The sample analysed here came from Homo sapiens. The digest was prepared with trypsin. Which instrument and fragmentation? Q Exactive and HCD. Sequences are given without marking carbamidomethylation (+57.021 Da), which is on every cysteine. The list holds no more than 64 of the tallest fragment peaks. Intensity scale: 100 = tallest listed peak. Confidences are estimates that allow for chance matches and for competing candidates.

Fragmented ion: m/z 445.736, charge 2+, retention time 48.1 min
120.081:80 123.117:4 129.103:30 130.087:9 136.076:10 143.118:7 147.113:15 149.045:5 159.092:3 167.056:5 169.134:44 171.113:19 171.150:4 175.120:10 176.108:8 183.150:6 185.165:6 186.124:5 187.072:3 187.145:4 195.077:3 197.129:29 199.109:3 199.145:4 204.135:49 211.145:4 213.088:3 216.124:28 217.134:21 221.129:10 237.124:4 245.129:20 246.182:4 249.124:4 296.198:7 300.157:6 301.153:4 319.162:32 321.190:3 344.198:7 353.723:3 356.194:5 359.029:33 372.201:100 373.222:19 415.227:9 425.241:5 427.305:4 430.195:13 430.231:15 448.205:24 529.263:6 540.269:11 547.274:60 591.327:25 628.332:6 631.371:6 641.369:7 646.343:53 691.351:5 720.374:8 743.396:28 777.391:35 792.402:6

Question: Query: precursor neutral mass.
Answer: The neutral mass is 889.457 Da, from (m/z − 1.00728) × 2.

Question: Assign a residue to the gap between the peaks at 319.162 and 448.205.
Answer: Peak-to-peak difference 129.043; matches glutamate (E), residue mass 129.043.

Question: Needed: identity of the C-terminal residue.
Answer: The residue is lysine (K).

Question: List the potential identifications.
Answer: FPVVEN(+0.98)GK (confident)

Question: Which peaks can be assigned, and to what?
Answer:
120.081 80 Imm-F
123.117 4 n/a
129.103 30 y1-H2O
130.087 9 y1-NH3
136.076 10 n/a
143.118 7 n/a
147.113 15 y1
149.045 5 n/a
159.092 3 n/a
167.056 5 n/a
169.134 44 internal-PV-CO
171.113 19 n/a
171.150 4 internal-VV-CO
175.120 10 n/a
176.108 8 n/a
183.150 6 n/a
185.165 6 n/a
186.124 5 y2-H2O
187.072 3 n/a
187.145 4 n/a
195.077 3 n/a
197.129 29 internal-PV
199.109 3 n/a
199.145 4 internal-VV
204.135 49 y2
211.145 4 n/a
213.088 3 n/a
216.124 28 n/a
217.134 21 a2
221.129 10 n/a
237.124 4 n/a
245.129 20 b2
246.182 4 n/a
249.124 4 n/a
296.198 7 internal-PVV
300.157 6 n/a
301.153 4 y3-H2O
319.162 32 y3
321.190 3 n/a
344.198 7 b3
353.723 3 n/a
356.194 5 n/a
359.029 33 n/a
372.201 100 y7^2
373.222 19 n/a
415.227 9 n/a
425.241 5 internal-PVVE
427.305 4 n/a
430.195 13 y4-H2O
430.231 15 n/a
448.205 24 y4
529.263 6 y5-H2O
540.269 11 internal-PVVEN(+0.98)
547.274 60 y5
591.327 25 n/a
628.332 6 y6-H2O
631.371 6 n/a
641.369 7 n/a
646.343 53 y6
691.351 5 n/a
720.374 8 n/a
743.396 28 y7
777.391 35 n/a
792.402 6 n/a

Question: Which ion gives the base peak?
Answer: mz=372.201; ion=y7^2; description=the last 7 residues (PVVENGK), charge 2+

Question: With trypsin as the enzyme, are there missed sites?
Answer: It has none.

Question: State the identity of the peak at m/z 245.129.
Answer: m/z 245.129 is labelled b2, which refers to the first 2 residues (FP), charge 1+.